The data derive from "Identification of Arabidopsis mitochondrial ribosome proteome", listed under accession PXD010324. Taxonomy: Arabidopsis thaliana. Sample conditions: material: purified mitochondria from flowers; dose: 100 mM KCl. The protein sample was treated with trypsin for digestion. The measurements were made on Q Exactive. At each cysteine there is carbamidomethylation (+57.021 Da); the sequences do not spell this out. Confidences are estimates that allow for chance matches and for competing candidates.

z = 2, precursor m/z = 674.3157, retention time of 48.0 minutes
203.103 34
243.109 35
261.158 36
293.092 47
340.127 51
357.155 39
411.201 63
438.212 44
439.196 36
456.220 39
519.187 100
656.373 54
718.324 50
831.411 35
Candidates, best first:
1. TTENALKAPECGG	0.90
PTMs: only the fixed ones; Monoisotopic mass: 1346.6136 Da; Matched intensity: 40%; Order not fixed by the main ion series: E3-A5, K7-A8, P9-E10, C11-G13
What each peak is: b2+ (203.103), y3+ (293.092), y5+ (519.187), y7+ (718.324), y8+ (831.411)